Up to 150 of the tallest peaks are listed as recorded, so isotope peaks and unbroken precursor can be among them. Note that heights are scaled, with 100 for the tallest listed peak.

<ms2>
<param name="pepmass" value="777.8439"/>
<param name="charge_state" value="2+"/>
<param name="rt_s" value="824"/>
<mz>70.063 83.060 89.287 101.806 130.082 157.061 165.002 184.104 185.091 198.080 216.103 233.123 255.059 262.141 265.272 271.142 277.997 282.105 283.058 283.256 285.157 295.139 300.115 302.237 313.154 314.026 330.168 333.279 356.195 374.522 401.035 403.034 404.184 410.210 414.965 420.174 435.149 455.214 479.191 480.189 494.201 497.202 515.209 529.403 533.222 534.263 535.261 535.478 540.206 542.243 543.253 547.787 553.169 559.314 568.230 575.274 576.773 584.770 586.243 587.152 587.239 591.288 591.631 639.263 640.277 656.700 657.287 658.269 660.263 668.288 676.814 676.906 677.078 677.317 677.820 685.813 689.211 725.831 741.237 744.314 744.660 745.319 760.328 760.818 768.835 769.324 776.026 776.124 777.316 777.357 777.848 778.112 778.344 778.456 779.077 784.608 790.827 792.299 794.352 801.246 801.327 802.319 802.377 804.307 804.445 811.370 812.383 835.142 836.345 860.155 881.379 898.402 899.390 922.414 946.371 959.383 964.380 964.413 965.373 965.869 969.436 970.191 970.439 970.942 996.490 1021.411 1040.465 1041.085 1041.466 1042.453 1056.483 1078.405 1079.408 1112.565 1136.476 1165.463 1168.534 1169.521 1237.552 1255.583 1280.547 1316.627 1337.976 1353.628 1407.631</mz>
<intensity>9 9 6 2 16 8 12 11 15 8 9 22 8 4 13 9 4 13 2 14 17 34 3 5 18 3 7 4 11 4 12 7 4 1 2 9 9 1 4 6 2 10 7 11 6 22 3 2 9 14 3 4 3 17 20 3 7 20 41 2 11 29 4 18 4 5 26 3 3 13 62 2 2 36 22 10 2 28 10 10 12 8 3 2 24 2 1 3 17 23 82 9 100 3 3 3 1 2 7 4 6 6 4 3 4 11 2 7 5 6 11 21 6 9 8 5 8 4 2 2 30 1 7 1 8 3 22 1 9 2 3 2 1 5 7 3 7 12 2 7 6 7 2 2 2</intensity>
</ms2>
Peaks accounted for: 534.263: y5; 591.288: y6; 811.370: y8; 898.402: y9; 969.436: y10; 1040.465: y11; 1168.534: y12; 584.770: y12^2+; 1255.583: y13; 676.814: y14^2+; 300.115: b3; 515.209: b5; 586.243: b6; 657.287: b7; 744.314: b8; 801.327: b9; 964.413: b10; 1021.411: b11; 1165.463: b13; 794.352: y8-NH3; 881.379: y9-NH3; 1237.552: y13-H2O; 668.288: y14-NH3^2+; 282.105: b3-H2O; 497.202: b5-H2O; 568.230: b6-H2O; 639.263: b7-H2O; 946.371: b10-H2O; 768.835: prec-H2O^2+; 769.324: prec-NH3^2+; 185.091: int(PS); 271.142: int(QAA); 70.063: immonium P; 677.317: y14^2+ isotope; 677.820: y14^2+ 2nd isotope; 745.319: b8 isotope; 970.439: y10 isotope; 1041.466: y11 isotope
Candidates, best first:
#1 SDPSQAASGYGGSQSR: secure
PTMs: none | Molecular formula: C61H95N21O27 | Calculated mass: 1553.6706 Da | Backbone bonds with an ion: 11 of 15 | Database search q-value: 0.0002 | From protein: DAZ-associated protein 1 (L484_005944, W9QSX8)

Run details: Material from Morus alba was analysed. Sample conditions: material: suspension culture cells; extract: total protein, phenol extraction, tryptic digest. Protein digestion was performed with trypsin. Instrument: 6550 iFunnel Q-TOF LC/MS, CID.